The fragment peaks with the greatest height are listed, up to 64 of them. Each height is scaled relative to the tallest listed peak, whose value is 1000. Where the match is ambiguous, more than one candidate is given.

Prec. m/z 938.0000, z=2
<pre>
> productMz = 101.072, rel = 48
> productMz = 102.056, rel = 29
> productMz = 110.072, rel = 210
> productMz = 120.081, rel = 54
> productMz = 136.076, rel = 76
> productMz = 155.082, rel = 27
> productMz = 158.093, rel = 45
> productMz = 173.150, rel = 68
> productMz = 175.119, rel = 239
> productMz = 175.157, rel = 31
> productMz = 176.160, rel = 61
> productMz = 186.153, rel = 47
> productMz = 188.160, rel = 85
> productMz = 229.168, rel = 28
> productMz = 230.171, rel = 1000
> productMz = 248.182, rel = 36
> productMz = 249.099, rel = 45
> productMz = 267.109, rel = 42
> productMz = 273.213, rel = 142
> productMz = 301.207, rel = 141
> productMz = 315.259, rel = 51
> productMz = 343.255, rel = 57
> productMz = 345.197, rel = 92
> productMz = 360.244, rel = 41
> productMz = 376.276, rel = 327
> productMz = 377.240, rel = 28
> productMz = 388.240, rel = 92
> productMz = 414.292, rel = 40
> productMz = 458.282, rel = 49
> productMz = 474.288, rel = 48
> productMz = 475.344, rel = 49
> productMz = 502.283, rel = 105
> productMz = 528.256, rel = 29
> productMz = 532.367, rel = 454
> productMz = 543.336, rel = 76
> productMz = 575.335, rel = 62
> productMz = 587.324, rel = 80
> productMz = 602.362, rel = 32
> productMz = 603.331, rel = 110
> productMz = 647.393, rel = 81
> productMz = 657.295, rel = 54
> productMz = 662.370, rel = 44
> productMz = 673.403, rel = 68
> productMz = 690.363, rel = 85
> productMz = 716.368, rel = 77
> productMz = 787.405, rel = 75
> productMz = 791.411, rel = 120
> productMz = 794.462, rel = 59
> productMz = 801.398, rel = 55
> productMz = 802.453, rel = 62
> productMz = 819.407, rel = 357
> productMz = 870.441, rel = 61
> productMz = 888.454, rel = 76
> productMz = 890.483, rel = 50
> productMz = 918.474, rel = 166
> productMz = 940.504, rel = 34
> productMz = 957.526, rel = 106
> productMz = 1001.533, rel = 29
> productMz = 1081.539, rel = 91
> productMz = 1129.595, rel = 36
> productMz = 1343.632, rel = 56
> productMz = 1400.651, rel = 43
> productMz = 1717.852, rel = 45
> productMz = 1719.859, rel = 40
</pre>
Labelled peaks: {"y1": 376.28, "y2": 475.34, "y3": 532.37, "y4": 647.39, "y5": 794.46, "y6": 957.53, "b1": 301.21, "b2": 388.24, "b3": 502.28, "b4": 603.33, "b5": 690.36, "b6": 819.41, "b7": 918.47, "b8": 1081.54, "b10": 1343.63, "b11": 1400.65, "y6-17": 940.50, "b6-18": 801.40, "a1": 273.21, "a2": 360.24, "a3": 474.29, "a4": 575.34, "a5": 662.37, "a6": 791.41, "a7": 890.48, "Imm-E": 102.06, "Imm-F": 120.08, "Imm-Y": 136.08, "cleaved tag": 230.17}
Plausible peptides:
#1 (tmt)-ASNTSEVYFDGVK(tmt) (99%)
Calculated mass: 1873.9827 Da | Precursor error: +1.4 ppm | Bonds covered: 12 of 12 | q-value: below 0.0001 | Protein's organism: Mus musculus | Residues the ladder does not order: none

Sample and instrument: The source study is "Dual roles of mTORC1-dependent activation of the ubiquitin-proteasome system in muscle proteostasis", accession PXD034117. Taxonomy: Mus musculus. Sample details: material: skeletal muscle. enzyme=trypsin. These spectra were measured on Q Exactive HF.